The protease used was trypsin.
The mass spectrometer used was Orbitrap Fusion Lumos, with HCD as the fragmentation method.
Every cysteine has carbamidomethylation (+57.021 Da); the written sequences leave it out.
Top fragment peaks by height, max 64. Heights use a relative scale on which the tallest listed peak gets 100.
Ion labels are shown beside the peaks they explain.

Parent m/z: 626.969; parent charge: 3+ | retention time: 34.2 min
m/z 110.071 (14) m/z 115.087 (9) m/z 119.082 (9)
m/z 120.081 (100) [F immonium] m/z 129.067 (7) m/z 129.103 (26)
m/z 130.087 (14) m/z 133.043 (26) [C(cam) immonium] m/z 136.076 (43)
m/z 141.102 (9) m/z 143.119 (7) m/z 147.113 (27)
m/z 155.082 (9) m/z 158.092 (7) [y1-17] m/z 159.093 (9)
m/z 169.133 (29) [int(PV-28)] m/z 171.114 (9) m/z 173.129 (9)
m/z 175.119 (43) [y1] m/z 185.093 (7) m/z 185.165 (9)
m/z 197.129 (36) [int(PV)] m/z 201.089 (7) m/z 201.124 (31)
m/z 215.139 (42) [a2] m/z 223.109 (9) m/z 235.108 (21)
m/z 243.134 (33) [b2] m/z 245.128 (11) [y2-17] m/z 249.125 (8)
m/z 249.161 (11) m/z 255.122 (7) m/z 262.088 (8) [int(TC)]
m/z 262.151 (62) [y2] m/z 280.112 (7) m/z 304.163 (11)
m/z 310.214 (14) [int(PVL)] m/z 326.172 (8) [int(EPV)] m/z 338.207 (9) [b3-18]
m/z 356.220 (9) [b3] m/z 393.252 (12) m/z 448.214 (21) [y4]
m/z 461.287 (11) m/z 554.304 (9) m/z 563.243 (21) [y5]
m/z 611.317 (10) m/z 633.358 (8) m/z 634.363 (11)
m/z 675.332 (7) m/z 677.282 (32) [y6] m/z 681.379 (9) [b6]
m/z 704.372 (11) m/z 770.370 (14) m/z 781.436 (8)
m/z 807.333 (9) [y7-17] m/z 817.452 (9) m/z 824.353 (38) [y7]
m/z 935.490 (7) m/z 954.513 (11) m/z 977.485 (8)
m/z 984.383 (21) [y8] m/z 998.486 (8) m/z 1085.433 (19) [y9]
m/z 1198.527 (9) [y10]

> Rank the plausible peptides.
* ELIEPVLTCFNDADSR - very strong, 99%

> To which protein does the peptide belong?
Protein VAC14 homolog (VAC14, Q08AM6), residues 93 to 108.

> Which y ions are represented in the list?
y1, y2, y4, y5, y6, y7, y8, y9 and y10.

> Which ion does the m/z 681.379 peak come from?
The peak at m/z 681.379 belongs to b6, i.e. the first 6 residues (ELIEPV), charge 1+.

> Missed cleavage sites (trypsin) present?
No missed sites.